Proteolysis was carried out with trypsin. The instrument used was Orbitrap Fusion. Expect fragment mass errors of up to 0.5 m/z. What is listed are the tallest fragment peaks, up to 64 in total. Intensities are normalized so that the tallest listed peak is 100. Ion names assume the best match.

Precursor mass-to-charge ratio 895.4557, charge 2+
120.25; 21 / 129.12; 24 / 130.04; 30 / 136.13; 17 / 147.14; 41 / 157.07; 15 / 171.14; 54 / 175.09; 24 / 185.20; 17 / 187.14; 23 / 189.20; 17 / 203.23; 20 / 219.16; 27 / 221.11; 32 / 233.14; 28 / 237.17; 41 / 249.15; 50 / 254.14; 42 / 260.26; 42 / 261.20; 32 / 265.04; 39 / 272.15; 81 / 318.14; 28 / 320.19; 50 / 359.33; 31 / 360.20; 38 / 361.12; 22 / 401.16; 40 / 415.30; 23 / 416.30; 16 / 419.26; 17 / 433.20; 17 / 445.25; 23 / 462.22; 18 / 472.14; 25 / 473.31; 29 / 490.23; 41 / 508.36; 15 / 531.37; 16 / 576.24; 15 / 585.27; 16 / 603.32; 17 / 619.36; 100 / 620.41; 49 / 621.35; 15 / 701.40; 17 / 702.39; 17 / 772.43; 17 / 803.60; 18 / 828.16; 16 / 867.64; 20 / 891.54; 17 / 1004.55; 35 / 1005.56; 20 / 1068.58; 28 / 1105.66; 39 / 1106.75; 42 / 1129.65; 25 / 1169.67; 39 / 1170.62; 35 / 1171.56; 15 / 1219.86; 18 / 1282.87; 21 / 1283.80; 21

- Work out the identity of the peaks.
  147.14: y(1) +K, 260.26: y(2) +L, 359.33: y(3) +V, 619.36: y(5) +PY, 867.64: y(7) +TM[+15.9949], 1068.58: y(9) +NS, 1169.67: y(10) +T, 585.27: y(10)++, 189.20: b(2) +TS, 508.36: b(5) +TFA, 621.35: b(6) +L, 129.12: y(1)-H2O, 130.04: y(1)-NH3, 171.14: b(2)-H2O, 272.15: b(3)-H2O, 419.26: b(4)-H2O, 490.23: b(5)-H2O, 603.32: b(6)-H2O, 120.25: imm(F), 136.13: imm(Y), 620.41: y(5) isotope, 1170.62: y(10) isotope

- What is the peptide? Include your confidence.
  TSTFALTNSTM[+15.9949]PYVLK 99%

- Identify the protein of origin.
  Alanine dehydrogenase (ald, A0QVQ8), residues 308 to 323.